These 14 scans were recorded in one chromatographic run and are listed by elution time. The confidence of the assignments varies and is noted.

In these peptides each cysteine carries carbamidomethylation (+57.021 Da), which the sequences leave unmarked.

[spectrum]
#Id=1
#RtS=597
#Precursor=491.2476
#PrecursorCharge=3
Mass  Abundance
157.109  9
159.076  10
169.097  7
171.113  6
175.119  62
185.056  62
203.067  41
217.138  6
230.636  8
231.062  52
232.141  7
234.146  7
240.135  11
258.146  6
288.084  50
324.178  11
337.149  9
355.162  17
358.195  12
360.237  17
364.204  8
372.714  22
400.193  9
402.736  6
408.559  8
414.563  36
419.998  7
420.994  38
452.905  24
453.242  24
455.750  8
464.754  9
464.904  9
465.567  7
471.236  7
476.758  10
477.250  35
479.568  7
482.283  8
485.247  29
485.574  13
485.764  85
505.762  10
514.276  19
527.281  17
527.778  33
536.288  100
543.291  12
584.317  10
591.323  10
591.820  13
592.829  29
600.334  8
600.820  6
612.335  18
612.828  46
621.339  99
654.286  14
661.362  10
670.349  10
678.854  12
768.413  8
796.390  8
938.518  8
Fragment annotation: {"175.119": "y(1) +R", "230.636": "y(3) 2+ +RE", "372.714": "y(5) 2+ +QR", "485.764": "y(7) 2+ +PE", "536.288": "y(8) 2+ +T", "592.829": "y(9) 2+ +L", "621.339": "y(10) 2+ +G", "414.563": "y(10) 3+", "678.854": "y(11) 2+ +D", "452.905": "y(11) 3+", "231.062": "b(2) +DD", "288.084": "b(3) +G", "157.109": "y(1)-H2O", "364.204": "y(5)-NH3 2+", "476.758": "y(7)-H2O 2+", "477.250": "y(7)-NH3 2+", "527.281": "y(8)-H2O 2+", "527.778": "y(8)-NH3 2+", "584.317": "y(9)-NH3 2+", "612.335": "y(10)-H2O 2+", "612.828": "y(10)-NH3 2+", "203.067": "a(2)", "485.247": "precursor-H2O 3+", "485.574": "precursor-NH3 3+", "171.113": "int(GL)", "337.149": "int(PEQ-H2O)", "355.162": "int(PEQ)", "453.242": "y(11) 3+ iso1"}
Interpretation: DDGLTPEQRRER
Est. probability: 99%
Alternative assignments: none
Modifications: none | Calculated monoisotopic mass: 1470.7175 Da | Error: +2.3 ppm | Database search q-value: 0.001

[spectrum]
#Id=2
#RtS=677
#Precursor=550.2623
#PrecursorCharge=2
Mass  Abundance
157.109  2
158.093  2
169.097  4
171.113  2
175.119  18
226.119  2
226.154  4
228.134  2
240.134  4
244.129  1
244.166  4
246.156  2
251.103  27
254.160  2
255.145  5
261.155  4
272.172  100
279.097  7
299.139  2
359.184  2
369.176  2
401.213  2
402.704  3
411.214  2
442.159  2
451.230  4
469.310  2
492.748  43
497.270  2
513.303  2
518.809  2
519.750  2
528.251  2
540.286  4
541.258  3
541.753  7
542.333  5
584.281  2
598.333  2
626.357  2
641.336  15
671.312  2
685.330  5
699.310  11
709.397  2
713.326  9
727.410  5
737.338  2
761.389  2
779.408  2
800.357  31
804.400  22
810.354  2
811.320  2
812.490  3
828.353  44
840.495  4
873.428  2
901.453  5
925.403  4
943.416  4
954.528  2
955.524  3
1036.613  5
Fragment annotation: {"175.119": "y(1) +R", "272.172": "y(2) +P", "401.213": "y(3) +E", "411.214": "y(6) 2+ +YTR", "492.748": "y(7) 2+ +Y", "279.097": "b(2) +DY", "442.159": "b(3) +Y", "699.310": "b(5) +TR", "828.353": "b(6) +E", "925.403": "b(7) +P", "157.109": "y(1)-H2O", "158.093": "y(1)-NH3", "254.160": "y(2)-H2O", "255.145": "y(2)-NH3", "540.286": "y(4)-NH3", "641.336": "y(5)-NH3", "804.400": "y(6)-NH3", "402.704": "y(6)-NH3 2+", "811.320": "b(6)-NH3", "251.103": "a(2)", "671.312": "a(5)", "800.357": "a(6)", "541.258": "precursor-H2O 2+", "541.753": "precursor-NH3 2+", "584.281": "int(YYTR)"}
Interpretation: DYYTREPR
Est. probability: 99%
Alternative assignments: none
Modifications: none | Calculated monoisotopic mass: 1098.5094 Da | Error: +0.6 ppm | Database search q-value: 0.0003

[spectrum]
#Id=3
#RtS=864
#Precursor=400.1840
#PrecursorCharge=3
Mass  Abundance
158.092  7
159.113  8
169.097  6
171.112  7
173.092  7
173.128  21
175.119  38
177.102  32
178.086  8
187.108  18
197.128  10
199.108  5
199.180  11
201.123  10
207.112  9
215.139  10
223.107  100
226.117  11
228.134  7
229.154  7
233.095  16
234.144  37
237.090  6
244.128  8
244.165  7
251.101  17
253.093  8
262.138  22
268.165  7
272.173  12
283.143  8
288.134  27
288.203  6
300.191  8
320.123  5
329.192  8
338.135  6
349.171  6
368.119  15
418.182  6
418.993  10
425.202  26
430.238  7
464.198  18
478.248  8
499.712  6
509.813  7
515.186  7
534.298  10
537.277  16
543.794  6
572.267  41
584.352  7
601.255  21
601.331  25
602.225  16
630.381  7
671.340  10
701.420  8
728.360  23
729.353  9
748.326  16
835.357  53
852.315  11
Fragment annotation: {"234.144": "y(2) +SK", "349.171": "y(3) +D", "464.198": "y(4) +D", "601.255": "y(5) +H", "748.326": "y(6) +F", "835.357": "y(7) +S", "418.182": "y(7) 2+", "499.712": "y(8) 2+ +Y", "201.123": "b(2) +IS", "173.128": "a(2)", "320.123": "int(SYS-H2O)", "338.135": "int(SYS)", "368.119": "int(HDD)", "515.186": "int(FHDD)"}
Interpretation: ISYSFHDDSK
Est. probability: 99%
Alternative assignments: none
Modifications: none | Calculated monoisotopic mass: 1197.5302 Da | Error: -0.0 ppm | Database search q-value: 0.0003

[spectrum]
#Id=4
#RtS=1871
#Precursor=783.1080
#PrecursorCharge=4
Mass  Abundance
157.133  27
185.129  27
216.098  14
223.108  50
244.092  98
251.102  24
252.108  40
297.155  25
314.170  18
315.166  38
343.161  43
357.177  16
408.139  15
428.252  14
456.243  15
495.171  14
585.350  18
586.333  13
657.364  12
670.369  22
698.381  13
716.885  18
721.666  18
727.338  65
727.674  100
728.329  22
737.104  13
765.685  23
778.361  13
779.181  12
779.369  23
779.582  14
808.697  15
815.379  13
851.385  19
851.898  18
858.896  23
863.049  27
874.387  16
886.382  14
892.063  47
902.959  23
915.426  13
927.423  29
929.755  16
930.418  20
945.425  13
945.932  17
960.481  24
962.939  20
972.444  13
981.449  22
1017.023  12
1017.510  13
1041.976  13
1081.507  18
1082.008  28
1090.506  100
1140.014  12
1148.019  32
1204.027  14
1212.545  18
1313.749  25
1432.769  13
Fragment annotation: {"670.369": "y(5)", "815.379": "y(14) 2+", "858.896": "y(15) 2+ +S", "927.423": "y(16) 2+ +H", "962.939": "y(17) 2+ +A", "1041.976": "y(19) 2+ +SA", "1090.506": "y(20) 2+ +P", "727.338": "y(20) 3+", "1148.019": "y(21) 2+ +D", "765.685": "y(21) 3+", "1212.545": "y(22) 2+ +E", "808.697": "y(22) 3+", "863.049": "y(23) 3+ +Y", "892.063": "y(24) 3+ +S", "929.755": "y(25) 3+ +L", "244.092": "b(3) +GDA", "343.161": "b(4) +V", "456.243": "b(5) +L", "1081.507": "y(20)-H2O 2+", "1204.027": "y(22)-NH3 2+", "981.449": "b(20)-H2O 2+", "216.098": "a(3)", "315.166": "a(4)", "428.252": "a(5)", "223.108": "int(SY-CO)", "251.102": "int(SY)", "252.108": "int(NH)", "408.139": "int(YED)", "495.171": "int(SYED)", "727.674": "y(20) 3+ iso1", "1082.008": "y(20)-H2O 2+ iso1"}
Interpretation: GDAVLSYEDPSAAHSAGGFFNNHDFRGYK
Est. probability: 90%
Alternative assignments: none
Modifications: none | Calculated monoisotopic mass: 3128.4013 Da | Error: +0.5 ppm | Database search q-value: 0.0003

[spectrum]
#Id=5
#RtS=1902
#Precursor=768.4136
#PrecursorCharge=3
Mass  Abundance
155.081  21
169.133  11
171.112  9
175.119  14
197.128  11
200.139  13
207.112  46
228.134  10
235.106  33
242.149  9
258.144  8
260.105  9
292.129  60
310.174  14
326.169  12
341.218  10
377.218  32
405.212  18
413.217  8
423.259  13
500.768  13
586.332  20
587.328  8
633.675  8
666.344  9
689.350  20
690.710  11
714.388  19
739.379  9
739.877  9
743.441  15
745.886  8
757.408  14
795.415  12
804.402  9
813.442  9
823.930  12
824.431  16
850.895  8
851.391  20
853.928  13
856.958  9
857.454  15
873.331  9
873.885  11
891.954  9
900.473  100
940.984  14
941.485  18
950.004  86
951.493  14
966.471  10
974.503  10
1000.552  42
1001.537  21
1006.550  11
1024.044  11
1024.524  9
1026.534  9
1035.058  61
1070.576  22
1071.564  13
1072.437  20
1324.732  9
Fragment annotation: {"310.174": "y(2) +YK", "423.259": "y(3) +L", "666.344": "y(5) +QD", "757.408": "y(12) 2+", "856.958": "y(14) 2+ +AQ", "900.473": "y(15) 2+ +S", "950.004": "y(16) 2+ +V", "1006.550": "y(17) 2+ +L", "1035.058": "y(18) 2+ +G", "1070.576": "y(19) 2+ +A", "235.106": "b(2) +YA", "292.129": "b(3) +G", "405.212": "b(4) +L", "940.984": "b(17) 2+", "891.954": "y(15)-NH3 2+", "941.485": "y(16)-NH3 2+", "1026.534": "y(18)-NH3 2+", "207.112": "a(2)", "377.218": "a(4)", "171.112": "int(GL)", "242.149": "int(IQ)", "258.144": "int(VSA)", "341.218": "int(AGLV)", "857.454": "y(14) 2+ iso1"}
Interpretation: YAGLVSAQAHRQELIQDLYK
Est. probability: 99%
Alternative assignments: none
Modifications: none | Calculated monoisotopic mass: 2302.2070 Da | Error: +5.2 ppm | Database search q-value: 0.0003

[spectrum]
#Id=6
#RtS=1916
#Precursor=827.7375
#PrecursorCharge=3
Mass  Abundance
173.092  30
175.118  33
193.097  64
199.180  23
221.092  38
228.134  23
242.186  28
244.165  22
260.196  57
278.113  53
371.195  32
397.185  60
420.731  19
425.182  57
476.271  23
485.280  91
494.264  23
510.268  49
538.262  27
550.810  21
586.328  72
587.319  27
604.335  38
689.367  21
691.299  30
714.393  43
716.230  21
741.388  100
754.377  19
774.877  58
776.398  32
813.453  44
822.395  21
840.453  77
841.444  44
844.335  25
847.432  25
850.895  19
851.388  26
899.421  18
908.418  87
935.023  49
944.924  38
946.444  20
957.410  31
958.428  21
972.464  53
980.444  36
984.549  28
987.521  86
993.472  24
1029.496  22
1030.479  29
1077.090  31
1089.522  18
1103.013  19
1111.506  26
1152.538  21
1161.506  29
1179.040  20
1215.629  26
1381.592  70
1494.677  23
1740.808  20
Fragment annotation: {"260.196": "y(2) +IK", "476.271": "y(4) +SE", "604.335": "y(5) +Q", "741.388": "y(6) +H", "371.195": "y(6) 2+", "840.453": "y(7) +V", "420.731": "y(7) 2+", "987.521": "y(8) +F", "494.264": "y(8) 2+", "550.810": "y(9) 2+ +L", "1215.629": "y(10) +D", "908.418": "y(16) 2+", "972.464": "y(17) 2+ +K", "754.377": "y(20) 3+ +GFI", "221.092": "b(2) +GY", "278.113": "b(3) +G", "425.182": "b(4) +F", "538.262": "b(5) +I", "993.472": "b(9)", "1381.592": "b(13)", "691.299": "b(13) 2+", "1494.677": "b(14) +L", "1740.808": "b(16) +FV", "1111.506": "b(20) 2+", "242.186": "y(2)-H2O", "586.328": "y(5)-H2O", "850.895": "y(15)-H2O 2+", "851.388": "y(15)-NH3 2+", "899.421": "y(16)-H2O 2+", "193.097": "a(2)", "397.185": "a(4)", "510.268": "a(5)"}
Interpretation: GYGFIKPDDGSEDLFVHQSEIK
Est. probability: 99%
Alternative assignments: none
Modifications: none | Calculated monoisotopic mass: 2480.1860 Da | Error: +1.9 ppm | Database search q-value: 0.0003

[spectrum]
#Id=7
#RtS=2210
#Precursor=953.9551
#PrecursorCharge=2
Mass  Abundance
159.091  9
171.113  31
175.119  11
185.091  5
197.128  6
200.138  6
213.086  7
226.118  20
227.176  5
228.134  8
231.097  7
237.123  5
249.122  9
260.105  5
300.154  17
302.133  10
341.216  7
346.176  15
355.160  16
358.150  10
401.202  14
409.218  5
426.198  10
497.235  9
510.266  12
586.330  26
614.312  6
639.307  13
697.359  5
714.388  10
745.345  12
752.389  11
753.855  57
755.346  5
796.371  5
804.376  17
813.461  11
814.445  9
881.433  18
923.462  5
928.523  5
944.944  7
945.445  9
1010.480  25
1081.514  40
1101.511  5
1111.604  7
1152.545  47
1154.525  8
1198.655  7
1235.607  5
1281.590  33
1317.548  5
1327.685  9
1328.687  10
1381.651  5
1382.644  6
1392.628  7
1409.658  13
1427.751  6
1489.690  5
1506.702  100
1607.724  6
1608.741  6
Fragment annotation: {"175.119": "y(1) +R", "409.218": "y(3) +YA", "510.266": "y(4) +T", "639.307": "y(5) +E", "752.389": "y(6) +I", "881.433": "y(7) +E", "1010.480": "y(8) +E", "1081.514": "y(9) +A", "1152.545": "y(10) +A", "1281.590": "y(11) +E", "1409.658": "y(12) +Q", "1506.702": "y(13) +P", "753.855": "y(13) 2+", "804.376": "y(14) 2+ +T", "171.113": "b(2) +VA", "300.154": "b(3) +E", "401.202": "b(4) +T", "755.346": "b(7) +PQE", "1392.628": "y(12)-NH3", "1489.690": "y(13)-NH3", "745.345": "y(13)-NH3 2+", "944.944": "precursor-H2O 2+", "945.445": "precursor-NH3 2+", "213.086": "int(ET-H2O)", "226.118": "int(PQ)", "231.097": "int(ET)", "302.133": "int(AET)", "355.160": "int(PQE)", "426.198": "int(PQEA)", "497.235": "int(PQEAA)"}
Interpretation: VAETPQEAAEEIETYAR
Est. probability: 99%
Alternative assignments: none
Modifications: none | Calculated monoisotopic mass: 1905.8956 Da | Error: +0.0 ppm | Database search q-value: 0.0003

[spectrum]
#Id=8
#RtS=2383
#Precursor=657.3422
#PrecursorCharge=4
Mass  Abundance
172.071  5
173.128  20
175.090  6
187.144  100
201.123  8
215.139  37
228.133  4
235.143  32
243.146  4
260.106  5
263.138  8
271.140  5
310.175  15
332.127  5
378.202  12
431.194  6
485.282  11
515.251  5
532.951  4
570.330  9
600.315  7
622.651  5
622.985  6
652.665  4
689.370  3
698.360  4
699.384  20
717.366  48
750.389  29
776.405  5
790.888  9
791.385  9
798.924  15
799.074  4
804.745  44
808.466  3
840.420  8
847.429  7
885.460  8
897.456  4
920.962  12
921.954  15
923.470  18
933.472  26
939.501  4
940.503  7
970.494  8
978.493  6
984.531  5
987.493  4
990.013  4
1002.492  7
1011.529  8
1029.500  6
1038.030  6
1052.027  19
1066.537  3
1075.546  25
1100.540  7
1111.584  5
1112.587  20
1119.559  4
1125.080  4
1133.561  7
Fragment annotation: {"310.175": "y(2) +YK", "570.330": "y(4) +LF", "798.924": "y(12) 2+", "532.951": "y(12) 3+", "933.472": "y(15) 2+ +PGD", "622.651": "y(15) 3+", "990.013": "y(16) 2+ +L", "698.360": "y(17) 3+ +N", "1075.546": "y(18) 2+ +G", "717.366": "y(18) 3+", "1125.080": "y(19) 2+ +V", "750.389": "y(19) 3+", "804.745": "y(20) 3+ +Y", "215.139": "b(2) +TI", "378.202": "b(3) +Y", "847.429": "y(13)-H2O 2+", "1038.030": "y(17)-H2O 2+", "1066.537": "y(18)-H2O 2+", "187.144": "a(2)", "172.071": "int(GN)", "228.133": "int(NL)", "235.143": "int(YV-CO)", "263.138": "int(YV)", "271.140": "int(VGN)", "622.985": "y(15) 3+ iso1"}
Interpretation: TIYVGNLPGDIREREVEDLFYK
Est. probability: 45%
Alternative assignments: TLYVGNLPGDIREREVEDLFYK [45%]
The sequence fits with Ile and with Leu.

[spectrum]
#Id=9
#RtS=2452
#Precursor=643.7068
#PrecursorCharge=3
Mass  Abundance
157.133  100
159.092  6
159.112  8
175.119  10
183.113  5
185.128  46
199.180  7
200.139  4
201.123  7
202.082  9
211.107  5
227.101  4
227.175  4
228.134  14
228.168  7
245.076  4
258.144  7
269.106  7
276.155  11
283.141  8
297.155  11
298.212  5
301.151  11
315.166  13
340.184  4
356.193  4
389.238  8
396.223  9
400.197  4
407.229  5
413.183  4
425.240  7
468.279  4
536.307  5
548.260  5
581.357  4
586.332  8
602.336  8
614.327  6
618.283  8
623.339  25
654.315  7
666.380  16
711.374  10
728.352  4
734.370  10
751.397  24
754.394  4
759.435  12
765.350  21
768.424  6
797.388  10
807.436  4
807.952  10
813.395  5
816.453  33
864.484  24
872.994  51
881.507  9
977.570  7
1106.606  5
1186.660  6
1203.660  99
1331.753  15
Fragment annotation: {"276.155": "y(2) +EK", "389.238": "y(3) +L", "536.307": "y(4) +F", "623.339": "y(5) +S", "751.397": "y(6) +Q", "864.484": "y(7) +L", "977.570": "y(8) +L", "1106.606": "y(9) +E", "1203.660": "y(10) +P", "602.336": "y(10) 2+", "1331.753": "y(11) +K", "666.380": "y(11) 2+", "759.435": "y(13) 2+ +SV", "816.453": "y(14) 2+ +N", "872.994": "y(15) 2+ +L", "185.128": "b(2) +AI", "298.212": "b(3) +L", "258.144": "y(2)-H2O", "734.370": "y(6)-NH3", "157.133": "a(2)", "199.180": "int(IL-CO)", "200.139": "int(LN-CO)", "202.082": "int(NS)", "227.101": "int(PE)", "227.175": "int(IL)", "228.134": "int(LN)", "228.168": "int(VK)", "283.141": "int(NSV-H2O)", "297.155": "int(LNS-H2O)", "301.151": "int(NSV)", "315.166": "int(LNS)", "340.184": "int(PEL)", "468.279": "int(KPEL)"}
Interpretation: AILNSVKPELLQSFLEK
Est. probability: 99%
Alternative assignments: none
Modifications: none | Calculated monoisotopic mass: 1928.0983 Da | Error: +0.2 ppm | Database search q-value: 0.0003 | Protein match: ATP synthase subunit alpha (atp1, Q5M9V4)

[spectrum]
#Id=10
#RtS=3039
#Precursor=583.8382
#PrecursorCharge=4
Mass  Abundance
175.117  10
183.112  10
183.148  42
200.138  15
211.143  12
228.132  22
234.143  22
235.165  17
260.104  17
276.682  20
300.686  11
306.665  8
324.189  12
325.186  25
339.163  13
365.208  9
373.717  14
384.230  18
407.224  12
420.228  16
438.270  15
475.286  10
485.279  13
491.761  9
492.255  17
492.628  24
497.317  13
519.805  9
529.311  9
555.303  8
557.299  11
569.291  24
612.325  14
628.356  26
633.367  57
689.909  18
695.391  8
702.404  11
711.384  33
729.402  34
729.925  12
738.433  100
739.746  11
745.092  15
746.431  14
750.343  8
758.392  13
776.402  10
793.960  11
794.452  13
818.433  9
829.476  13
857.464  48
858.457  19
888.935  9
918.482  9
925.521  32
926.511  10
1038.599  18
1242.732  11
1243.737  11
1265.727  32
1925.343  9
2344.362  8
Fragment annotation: {"234.143": "y(2) +SK", "475.286": "y(4) +LQ", "925.521": "y(7) +FRF", "1038.599": "y(8) +I", "519.805": "y(8) 2+", "1265.727": "y(10) +NL", "633.367": "y(10) 2+", "689.909": "y(11) 2+ +I", "738.433": "y(12) 2+ +P", "492.628": "y(12) 3+", "702.404": "y(17) 3+", "745.092": "y(18) 3+ +Q", "228.132": "b(2) +VQ", "384.230": "b(3) +R", "497.317": "b(4) +I", "628.356": "b(5) +M", "729.402": "b(6) +T", "365.208": "b(6) 2+", "857.464": "b(7) +Q", "729.925": "y(12)-NH3 2+", "793.960": "y(13)-NH3 2+", "711.384": "b(6)-H2O", "420.228": "b(7)-H2O 2+", "695.391": "b(12)-H2O 2+", "200.138": "a(2)", "183.148": "int(PI-CO)", "211.143": "int(PI)", "325.186": "int(PIN)", "438.270": "int(PINL)"}
Interpretation: VQRIMTQPINLIFRFLQSK
Est. probability: 99%
Alternative assignments: none
Modifications: none | Calculated monoisotopic mass: 2331.3249 Da | Error: -0.5 ppm | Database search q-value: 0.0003 | Protein match: Small nuclear ribonucleoprotein E (LOC104229100, A0A1U7WZB6)

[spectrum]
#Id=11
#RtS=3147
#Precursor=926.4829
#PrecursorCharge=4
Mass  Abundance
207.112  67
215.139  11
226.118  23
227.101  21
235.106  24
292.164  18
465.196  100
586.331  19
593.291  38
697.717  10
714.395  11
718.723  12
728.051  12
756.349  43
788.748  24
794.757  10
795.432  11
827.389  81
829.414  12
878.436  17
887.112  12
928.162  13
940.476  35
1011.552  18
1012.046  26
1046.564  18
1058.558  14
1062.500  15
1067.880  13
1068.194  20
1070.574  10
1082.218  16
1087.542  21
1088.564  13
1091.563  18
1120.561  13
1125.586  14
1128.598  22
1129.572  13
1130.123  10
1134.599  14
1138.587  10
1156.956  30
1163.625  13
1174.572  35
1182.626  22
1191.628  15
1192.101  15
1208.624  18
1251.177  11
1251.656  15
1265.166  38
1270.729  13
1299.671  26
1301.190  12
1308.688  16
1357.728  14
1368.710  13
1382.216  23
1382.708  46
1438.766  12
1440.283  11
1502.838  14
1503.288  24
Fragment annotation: {"465.196": "y(4)", "593.291": "y(5) +K", "756.349": "y(6) +Y", "827.389": "y(7) +A", "940.476": "y(8) +I", "1087.542": "y(9) +F", "1174.572": "y(10) +S", "235.106": "b(2) +AY", "1128.598": "b(19) 2+", "1208.624": "b(20) 2+ +C", "1265.166": "b(21) 2+ +I", "1308.688": "b(22) 2+ +S", "1382.216": "b(23) 2+ +F", "1438.766": "b(24) 2+ +I", "829.414": "y(14)-NH3 2+", "1299.671": "b(22)-H2O 2+", "207.112": "a(2)", "226.118": "int(PQ)", "227.101": "int(PE)", "292.164": "int(YK)", "1382.708": "b(23) 2+ iso1"}
Interpretation: AYPQAWIRIIGFDNVRQVQCISFIAYKPEGY
Est. probability: 90%
Alternative assignments: none
Modifications: only the fixed ones | Calculated monoisotopic mass: 3701.8817 Da | Error: +5.6 ppm | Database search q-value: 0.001

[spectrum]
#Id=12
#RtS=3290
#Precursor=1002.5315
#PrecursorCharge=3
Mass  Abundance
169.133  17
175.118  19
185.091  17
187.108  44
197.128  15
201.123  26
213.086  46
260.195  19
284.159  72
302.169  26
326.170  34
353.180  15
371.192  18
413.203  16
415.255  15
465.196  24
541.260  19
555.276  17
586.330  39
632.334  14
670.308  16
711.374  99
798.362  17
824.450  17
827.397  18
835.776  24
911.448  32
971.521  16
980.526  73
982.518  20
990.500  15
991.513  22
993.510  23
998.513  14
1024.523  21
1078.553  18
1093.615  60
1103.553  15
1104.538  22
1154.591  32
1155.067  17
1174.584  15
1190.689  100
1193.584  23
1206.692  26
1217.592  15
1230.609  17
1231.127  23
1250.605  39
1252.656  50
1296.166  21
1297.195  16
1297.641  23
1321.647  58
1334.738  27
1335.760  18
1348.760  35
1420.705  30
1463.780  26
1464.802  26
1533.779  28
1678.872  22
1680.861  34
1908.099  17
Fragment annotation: {"555.276": "y(5)", "1078.553": "y(10)", "1193.584": "y(11) +D", "1250.605": "y(12) +G", "1321.647": "y(13) +A", "1420.705": "y(14) +V", "1533.779": "y(15) +L", "1680.861": "y(16) +F", "990.500": "y(19) 2+ +ADL", "1154.591": "y(22) 2+ +SQL", "1252.656": "y(24) 2+ +PV", "1296.166": "y(25) 2+ +S", "302.169": "b(3) +STI", "415.255": "b(4) +L", "326.170": "y(6)-NH3 2+", "284.159": "b(3)-H2O", "371.192": "int(SPVS)"}
Interpretation: STILSPVSQLADLFLVAGDTHATLYTGSK
Est. probability: 90%
Alternative assignments: none
Modifications: none | Calculated monoisotopic mass: 3004.5757 Da | Error: -1.0 ppm | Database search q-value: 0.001

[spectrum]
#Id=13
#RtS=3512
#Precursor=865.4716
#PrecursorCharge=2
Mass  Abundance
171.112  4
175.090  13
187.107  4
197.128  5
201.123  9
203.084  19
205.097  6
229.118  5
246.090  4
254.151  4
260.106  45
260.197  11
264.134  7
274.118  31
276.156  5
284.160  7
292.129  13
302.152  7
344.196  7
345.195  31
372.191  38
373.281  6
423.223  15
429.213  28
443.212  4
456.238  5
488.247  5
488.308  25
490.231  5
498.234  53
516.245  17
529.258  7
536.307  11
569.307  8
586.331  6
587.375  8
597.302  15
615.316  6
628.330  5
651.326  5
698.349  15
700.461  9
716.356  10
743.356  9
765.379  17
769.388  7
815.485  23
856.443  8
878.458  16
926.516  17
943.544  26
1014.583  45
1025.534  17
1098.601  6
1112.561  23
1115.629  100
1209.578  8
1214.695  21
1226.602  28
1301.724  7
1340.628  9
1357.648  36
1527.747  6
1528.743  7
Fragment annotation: {"260.197": "y(2) +IK", "373.281": "y(3) +I", "488.308": "y(4) +D", "587.375": "y(5) +V", "700.461": "y(6) +L", "815.485": "y(7) +D", "943.544": "y(8) +Q", "1014.583": "y(9) +A", "1115.629": "y(10) +T", "1214.695": "y(11) +V", "1301.724": "y(12) +S", "372.191": "b(3) +[Gln->pyro-Glu]-QIF", "429.213": "b(4) +G", "516.245": "b(5) +S", "615.316": "b(6) +V", "716.356": "b(7) +T", "1357.648": "b(13)", "926.516": "y(8)-NH3", "1098.601": "y(10)-NH3", "498.234": "b(5)-H2O", "597.302": "b(6)-H2O", "698.349": "b(7)-H2O", "769.388": "b(8)-H2O", "1340.628": "b(13)-NH3", "197.128": "a(2)", "344.196": "a(3)", "488.247": "a(5)", "187.107": "int(SV)", "201.123": "int(VT)", "205.097": "int(FG)", "229.118": "int(DL)", "274.118": "int(FGS-H2O)", "292.129": "int(FGS)", "443.212": "int(DLVD)"}
Interpretation: [Gln->pyro-Glu]-QIFGSVTAQDLVDIIK
Est. probability: 99%
Alternative assignments: none
Modifications: cyclisation to pyroglutamate on the N-terminus | Calculated monoisotopic mass: 1728.9298 Da | Error: -0.7 ppm | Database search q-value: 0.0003
Probably co-isolated: AMGIMNSFINDIFEK/2 at m/z 865.42, with b(2) 203.084, b(3) 260.106, y(2) 276.156, y(3) 423.223, y(4) 536.307, y(6) 765.379, y(7) 878.458, y(8) 1025.534, y(9) 1112.561, y(10) 1226.602, y(13) 1527.747

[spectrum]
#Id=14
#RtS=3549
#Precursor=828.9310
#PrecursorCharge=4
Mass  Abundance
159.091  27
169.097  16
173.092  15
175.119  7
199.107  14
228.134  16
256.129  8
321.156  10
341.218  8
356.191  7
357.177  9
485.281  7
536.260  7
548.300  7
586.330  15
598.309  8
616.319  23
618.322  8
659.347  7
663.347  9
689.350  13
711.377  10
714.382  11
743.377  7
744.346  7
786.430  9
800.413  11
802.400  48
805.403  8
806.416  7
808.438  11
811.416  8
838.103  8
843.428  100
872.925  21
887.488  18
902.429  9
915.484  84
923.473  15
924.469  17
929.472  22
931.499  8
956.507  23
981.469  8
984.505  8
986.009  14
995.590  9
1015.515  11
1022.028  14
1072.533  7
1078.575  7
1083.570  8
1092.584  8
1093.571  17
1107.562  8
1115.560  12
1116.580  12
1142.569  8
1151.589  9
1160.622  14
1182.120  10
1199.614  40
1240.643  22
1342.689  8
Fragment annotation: {"175.119": "y(1) +R", "659.347": "y(6)", "843.428": "y(8) +PS", "956.507": "y(9) +L", "1093.571": "y(10) +H", "1240.643": "y(11) +F", "872.925": "y(15) 2+", "929.472": "y(16) 2+ +L", "986.009": "y(17) 2+ +L", "1115.560": "y(20) 2+ +STA", "1199.614": "y(22) 2+ +PA", "616.319": "b(5)", "802.400": "b(6) +W", "915.484": "b(7) +L", "1083.570": "b(9) +PA", "1342.689": "b(12) +STA", "1142.569": "y(21)-NH3 2+", "598.309": "b(5)-H2O", "887.488": "a(7)", "169.097": "int(PA)", "173.092": "int(TA)", "256.129": "int(PAS)", "357.177": "int(PAST)", "159.091": "imm(W)"}
Interpretation: RVMQTWLPASTALLEMMIFHLPSPSTAQR
Est. probability: 90%
Alternative assignments: none
Modifications: none | Calculated monoisotopic mass: 3311.6981 Da | Error: -1.0 ppm | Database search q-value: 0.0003

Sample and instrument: The sample was obtained from Nicotiana benthamiana. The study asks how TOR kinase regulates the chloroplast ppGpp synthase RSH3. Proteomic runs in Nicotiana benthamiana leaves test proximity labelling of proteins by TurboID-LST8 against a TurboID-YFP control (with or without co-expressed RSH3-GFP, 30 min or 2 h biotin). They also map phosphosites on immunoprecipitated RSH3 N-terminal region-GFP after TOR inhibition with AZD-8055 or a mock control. Protein cleavage by trypsin. Mass spectrometer: Q Exactive. Fragmentation method: HCD.